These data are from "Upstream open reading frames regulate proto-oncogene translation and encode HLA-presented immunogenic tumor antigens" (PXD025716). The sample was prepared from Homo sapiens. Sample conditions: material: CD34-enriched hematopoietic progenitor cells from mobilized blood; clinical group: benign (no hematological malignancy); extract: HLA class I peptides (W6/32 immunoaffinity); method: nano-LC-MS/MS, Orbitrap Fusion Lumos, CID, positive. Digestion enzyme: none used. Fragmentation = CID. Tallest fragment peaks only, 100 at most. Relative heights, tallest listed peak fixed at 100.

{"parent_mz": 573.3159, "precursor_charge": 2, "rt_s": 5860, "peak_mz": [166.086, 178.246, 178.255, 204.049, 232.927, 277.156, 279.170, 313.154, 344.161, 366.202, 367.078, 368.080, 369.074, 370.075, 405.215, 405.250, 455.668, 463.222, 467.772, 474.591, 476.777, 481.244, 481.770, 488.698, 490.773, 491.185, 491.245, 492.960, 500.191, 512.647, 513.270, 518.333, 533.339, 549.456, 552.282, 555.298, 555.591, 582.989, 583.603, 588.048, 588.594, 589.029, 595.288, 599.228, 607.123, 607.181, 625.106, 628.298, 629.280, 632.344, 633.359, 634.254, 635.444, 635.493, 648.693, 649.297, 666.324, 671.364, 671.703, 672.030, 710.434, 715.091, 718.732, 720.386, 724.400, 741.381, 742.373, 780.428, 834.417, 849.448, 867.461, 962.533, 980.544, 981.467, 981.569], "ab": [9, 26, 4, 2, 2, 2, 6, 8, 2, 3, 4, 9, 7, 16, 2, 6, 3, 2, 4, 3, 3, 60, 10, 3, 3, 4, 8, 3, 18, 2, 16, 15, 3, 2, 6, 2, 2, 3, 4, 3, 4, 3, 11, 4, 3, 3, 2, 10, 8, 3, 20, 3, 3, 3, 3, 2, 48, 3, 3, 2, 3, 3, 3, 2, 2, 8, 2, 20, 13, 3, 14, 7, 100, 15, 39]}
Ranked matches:
  KYILDFSLF - firm
PTMs: none
Monoisotopic mass: 1144.6168 Da
Error: +0.3 ppm
Organism: Homo sapiens
Neutral mass: 1144.617 Da
Interpreted peaks:
y1	166.086
y2	279.170
y3	366.202
b3	405.250
b8-18^2	481.770
b8^2	490.773
y4	513.270
b4	518.333
y5	628.298
b5	633.359
y6	741.381
b6	780.428
b7-18	849.448
b7	867.461
b8-18	962.533
b8	980.544
Probably mixed in: LYQFNPAFF/2 at m/z 573.78, with b2 277.156, y2 313.154, b3 405.215, y4 481.244, b4 552.282, y5 595.288, b5 666.324, b7 834.417